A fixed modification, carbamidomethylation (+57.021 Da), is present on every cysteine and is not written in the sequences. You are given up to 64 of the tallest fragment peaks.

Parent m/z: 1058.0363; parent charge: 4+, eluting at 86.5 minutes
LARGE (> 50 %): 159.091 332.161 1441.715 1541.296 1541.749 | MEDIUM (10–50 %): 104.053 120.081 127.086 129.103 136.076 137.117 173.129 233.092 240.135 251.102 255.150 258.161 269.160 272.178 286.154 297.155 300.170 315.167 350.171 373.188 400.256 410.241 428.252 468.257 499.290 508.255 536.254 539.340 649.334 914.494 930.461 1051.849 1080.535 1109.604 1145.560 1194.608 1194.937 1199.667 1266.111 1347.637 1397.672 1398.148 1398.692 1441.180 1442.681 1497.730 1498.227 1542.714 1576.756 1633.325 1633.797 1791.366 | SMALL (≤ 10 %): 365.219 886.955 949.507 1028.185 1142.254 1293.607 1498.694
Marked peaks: 539.340 [y4], 1109.604 [y10], 886.955 [y15²⁺], 930.461 [y16²⁺], 1145.560 [y19²⁺], 1397.672 [y23²⁺], 1441.180 [y24²⁺], 1497.730 [y25²⁺], 1576.756 [y27²⁺], 1633.325 [y28²⁺], 251.102 [b2], 350.171 [b3], 536.254 [b4], 649.334 [b5], 129.103 [y1-H2O], 410.241 [y7-NH3²⁺], 233.092 [b2-H2O], 332.161 [b3-H2O], 508.255 [a4], 258.161 [int VW-CO], 286.154 [int VW], 300.170 [int WI], 315.167 [int IGGS], 373.188 [int SVW], 104.053 [imm. M], 120.081 [imm. F], 136.076 [imm. Y], 159.091 [imm. W], 1498.227 [y25²⁺+i]
Top candidate: YSVWIGGSILASLSTFQQMWISKQEYDESGPSIVHRK with an M+1 precursor
ID confidence: 85%
Other candidates: none found
Modifications: none
Theoretical neutral mass: 4227.1099 Da
Backbone bonds with an ion: 14 of 36
Stretches of unproven order: Y1-S2, G6-I9, A11-S12, T15-Q18, M19-I21, K23-D27, E28-I33, V34-K37

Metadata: This one is from Homo sapiens. Sample conditions: strain: MCF-7; material: cell lysate; method: SILAC, Q Exactive; silac pair: MCF-7 vs MCF-7 control. Protein digestion was performed with trypsin. MS2 fragmentation method: HCD.